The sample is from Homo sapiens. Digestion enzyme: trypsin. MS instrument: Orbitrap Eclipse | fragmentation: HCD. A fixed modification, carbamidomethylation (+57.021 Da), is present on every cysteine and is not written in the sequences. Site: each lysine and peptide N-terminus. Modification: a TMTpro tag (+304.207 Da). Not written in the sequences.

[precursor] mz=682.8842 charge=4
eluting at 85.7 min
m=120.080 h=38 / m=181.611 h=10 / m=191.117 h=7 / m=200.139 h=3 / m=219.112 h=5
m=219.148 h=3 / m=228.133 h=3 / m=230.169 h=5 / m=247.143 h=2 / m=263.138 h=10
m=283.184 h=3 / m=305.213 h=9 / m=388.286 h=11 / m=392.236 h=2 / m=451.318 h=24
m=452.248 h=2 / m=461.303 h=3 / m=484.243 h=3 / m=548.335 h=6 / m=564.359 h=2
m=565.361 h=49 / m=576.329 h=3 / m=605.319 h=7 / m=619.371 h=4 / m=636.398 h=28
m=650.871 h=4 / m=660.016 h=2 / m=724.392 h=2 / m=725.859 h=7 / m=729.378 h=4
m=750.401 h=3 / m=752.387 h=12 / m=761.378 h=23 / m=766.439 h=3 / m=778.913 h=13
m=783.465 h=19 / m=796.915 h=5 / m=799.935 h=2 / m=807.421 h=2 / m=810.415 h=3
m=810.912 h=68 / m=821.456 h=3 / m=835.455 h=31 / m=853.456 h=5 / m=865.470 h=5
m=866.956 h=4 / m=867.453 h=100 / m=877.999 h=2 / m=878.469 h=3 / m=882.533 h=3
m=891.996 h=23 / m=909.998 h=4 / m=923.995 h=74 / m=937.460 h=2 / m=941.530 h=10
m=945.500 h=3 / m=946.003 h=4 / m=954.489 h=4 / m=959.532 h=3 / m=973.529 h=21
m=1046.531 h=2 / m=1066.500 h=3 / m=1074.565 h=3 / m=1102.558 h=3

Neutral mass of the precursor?
That works out to 2727.508 Da: (m/z − 1.00728) × 4.

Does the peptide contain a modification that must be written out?
Yes; oxidation on M1.

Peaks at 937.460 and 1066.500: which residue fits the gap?
Spacing 129.040 -> glutamate (E), residue mass 129.043.

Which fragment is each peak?
imm. F 120.080, internal-FA-28 191.117, internal-FA 219.112, internal-VF-28 219.148, internal-VF 247.143, y2(2+) 283.184, tag ion 305.213, y4(2+) 392.236, y1 451.318, b1 452.248, y2-17 548.335, y2 565.361, y3-17 619.371, y3 636.398, b9(2+) 725.859, b10(2+) 761.378, y4-17 766.439, y4 783.465, b11(2+) 810.912, b12(2+) 867.453, y5 882.533, b13(2+) 923.995, b5 937.460, b14(2+) 973.529, b6 1066.500

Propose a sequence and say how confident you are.
M(ox)LQEDELRDAVLLVFANK
Certainty: confident, 99%

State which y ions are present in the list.
y1, y2, y3, y4 and y5.

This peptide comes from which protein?
ADP-ribosylation factor 5 (ARF5, P84085), residues 110 to 127.